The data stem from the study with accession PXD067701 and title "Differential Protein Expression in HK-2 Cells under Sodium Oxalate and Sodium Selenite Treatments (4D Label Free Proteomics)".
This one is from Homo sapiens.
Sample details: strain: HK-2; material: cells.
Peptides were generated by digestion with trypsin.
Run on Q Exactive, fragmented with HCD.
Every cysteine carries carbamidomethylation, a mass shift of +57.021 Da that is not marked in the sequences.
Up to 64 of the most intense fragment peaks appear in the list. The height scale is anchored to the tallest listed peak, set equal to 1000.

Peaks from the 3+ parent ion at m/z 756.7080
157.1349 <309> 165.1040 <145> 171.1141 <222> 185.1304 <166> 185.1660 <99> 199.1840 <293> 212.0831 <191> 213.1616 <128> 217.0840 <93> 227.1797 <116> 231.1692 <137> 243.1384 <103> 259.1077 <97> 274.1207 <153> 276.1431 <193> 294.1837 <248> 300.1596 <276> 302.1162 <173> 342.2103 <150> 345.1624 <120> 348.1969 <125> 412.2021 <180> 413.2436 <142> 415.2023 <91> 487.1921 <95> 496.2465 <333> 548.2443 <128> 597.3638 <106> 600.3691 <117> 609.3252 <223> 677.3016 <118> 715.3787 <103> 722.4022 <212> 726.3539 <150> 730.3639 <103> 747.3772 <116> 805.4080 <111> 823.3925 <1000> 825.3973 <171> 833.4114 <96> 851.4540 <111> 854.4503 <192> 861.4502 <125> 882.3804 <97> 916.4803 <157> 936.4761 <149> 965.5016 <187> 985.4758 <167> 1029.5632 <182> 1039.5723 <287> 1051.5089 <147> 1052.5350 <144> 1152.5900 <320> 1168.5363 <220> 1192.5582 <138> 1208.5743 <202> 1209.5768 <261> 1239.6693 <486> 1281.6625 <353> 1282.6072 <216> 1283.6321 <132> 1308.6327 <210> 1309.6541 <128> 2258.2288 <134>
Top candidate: AVEILAQEMMTDLPSSFEEK
Certainty: 90%
Other contenders: none
Molecular formula: C98H158N22O35S2; Calculated mass: 2267.0701 Da; Intensity explained: 21%; Source protein: Sterol carrier protein 2 (SCP2, P22307); Protein positions: 251-270; Neutral mass: 2267.102 Da
Assigned peaks: y7 823.3925, b3 300.1596, b2 171.1141, b8 854.4503, y7^2+ 412.2021, y8 936.4761, y9 1051.5089, b4 413.2436, internal-PSSFE 548.2443, b6 597.3638